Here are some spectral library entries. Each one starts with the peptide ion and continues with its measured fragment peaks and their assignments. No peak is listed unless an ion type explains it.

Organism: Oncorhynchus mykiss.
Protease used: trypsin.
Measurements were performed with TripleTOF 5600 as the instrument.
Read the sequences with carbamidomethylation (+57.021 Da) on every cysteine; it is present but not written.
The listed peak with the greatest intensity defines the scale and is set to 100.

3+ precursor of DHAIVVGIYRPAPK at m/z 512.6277
225.102 (rel. 22) = a(2)
226.157 (rel. 7) = y(2)-18
235.086 (rel. 9) = b(2)-18
253.097 (rel. 100) = b(2)
284.197 (rel. 13) = int(AIV)
306.114 (rel. 13) = b(3)-18
324.134 (rel. 58) = b(3)
437.211 (rel. 31) = b(4)
474.288 (rel. 16) = y(13)(3+)
506.627 (rel. 16) = p-18(3+)
506.957 (rel. 22) = p-17(3+)
536.287 (rel. 24) = b(5)
606.884 (rel. 11) = y(11)(2+)
635.352 (rel. 13) = b(6)
646.858 (rel. 24) = b(12)(2+)
692.369 (rel. 20) = b(7)
714.402 (rel. 10) = y(6)-17
731.432 (rel. 33) = y(6)
901.520 (rel. 58) = y(8)
1000.595 (rel. 44) = y(9)
1099.644 (rel. 7) = y(10)
1283.785 (rel. 24) = y(12)
1535.865 (rel. 70) = p
Estimated probability: 0.99

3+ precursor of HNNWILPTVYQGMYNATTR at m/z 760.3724
252.109 (rel. 6) = b(2)
448.206 (rel. 6) = y(8)-18(2+)
552.229 (rel. 9) = b(4)
648.290 (rel. 16) = b(5)-17
665.310 (rel. 34) = b(5)
778.388 (rel. 33) = b(6)
856.402 (rel. 34) = y(7)
913.425 (rel. 100) = y(8)
976.483 (rel. 12) = b(8)
1041.472 (rel. 26) = y(9)
1057.544 (rel. 9) = b(9)-18
1075.574 (rel. 19) = b(9)
1204.534 (rel. 41) = y(10)
1221.624 (rel. 6) = b(10)-17
Estimated probability: 0.99

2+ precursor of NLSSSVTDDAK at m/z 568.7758
218.153 (rel. 14) = y(2)
228.136 (rel. 41) = b(2)
266.121 (rel. 7) = y(5)-18(2+)
298.138 (rel. 7) = b(3)-17
448.197 (rel. 18) = y(4)
549.249 (rel. 17) = y(5)
735.347 (rel. 25) = y(7)
822.378 (rel. 20) = y(8)
891.402 (rel. 10) = y(9)-18
909.423 (rel. 100) = y(9)
Estimated probability: 0.99

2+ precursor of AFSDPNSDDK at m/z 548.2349
219.113 (rel. 12) = b(2)
262.138 (rel. 9) = y(2)
421.170 (rel. 11) = b(4)
464.198 (rel. 9) = y(4)
675.298 (rel. 100) = y(6)
790.330 (rel. 12) = y(7)
859.330 (rel. 6) = y(8)-18
877.348 (rel. 81) = y(8)
1024.442 (rel. 13) = y(9)
Estimated probability: 0.99